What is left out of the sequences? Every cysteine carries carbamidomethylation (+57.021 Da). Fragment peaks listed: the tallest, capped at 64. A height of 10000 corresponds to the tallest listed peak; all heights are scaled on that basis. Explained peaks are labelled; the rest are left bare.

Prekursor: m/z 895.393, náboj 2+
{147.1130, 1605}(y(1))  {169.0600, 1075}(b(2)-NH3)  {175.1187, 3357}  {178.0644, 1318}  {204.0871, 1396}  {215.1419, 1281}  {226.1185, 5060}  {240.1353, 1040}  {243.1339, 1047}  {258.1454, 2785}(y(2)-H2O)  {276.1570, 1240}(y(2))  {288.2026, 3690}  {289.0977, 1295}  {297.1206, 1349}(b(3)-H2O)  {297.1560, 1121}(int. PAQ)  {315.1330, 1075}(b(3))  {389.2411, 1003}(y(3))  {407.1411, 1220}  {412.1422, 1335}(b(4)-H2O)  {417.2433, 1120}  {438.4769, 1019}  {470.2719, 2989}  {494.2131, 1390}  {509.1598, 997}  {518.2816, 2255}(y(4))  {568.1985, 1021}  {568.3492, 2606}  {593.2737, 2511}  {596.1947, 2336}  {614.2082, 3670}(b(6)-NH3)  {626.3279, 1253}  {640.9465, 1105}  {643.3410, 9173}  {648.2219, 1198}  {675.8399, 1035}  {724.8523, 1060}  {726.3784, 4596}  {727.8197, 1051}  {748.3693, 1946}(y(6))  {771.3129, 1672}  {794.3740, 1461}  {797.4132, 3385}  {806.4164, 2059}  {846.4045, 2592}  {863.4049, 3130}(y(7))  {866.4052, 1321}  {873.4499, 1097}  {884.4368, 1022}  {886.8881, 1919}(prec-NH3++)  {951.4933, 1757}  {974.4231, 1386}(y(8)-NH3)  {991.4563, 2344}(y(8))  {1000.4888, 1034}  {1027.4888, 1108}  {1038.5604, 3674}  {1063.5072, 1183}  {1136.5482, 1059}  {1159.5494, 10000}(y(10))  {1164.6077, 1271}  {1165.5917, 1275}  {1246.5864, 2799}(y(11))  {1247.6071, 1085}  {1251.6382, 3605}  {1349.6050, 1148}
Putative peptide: QGEDNSPAQDTEELEK
Reliability: confident, 99%
Close rivals: none in contention
PTMs: none; Molecular formula: C71H112N20O34; Cleavages seen: 10 of 15; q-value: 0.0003; Taxon: Zalophus californianus

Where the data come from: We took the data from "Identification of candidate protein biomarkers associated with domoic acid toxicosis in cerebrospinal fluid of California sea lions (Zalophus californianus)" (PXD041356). The sample was prepared from Zalophus californianus. Conditions of this sample: material: cerebrospinal fluid; setting: stranded animals in rehabilitation, collected post-mortem. Peptides were generated by digestion with trypsin. Data acquired on Orbitrap Fusion Lumos.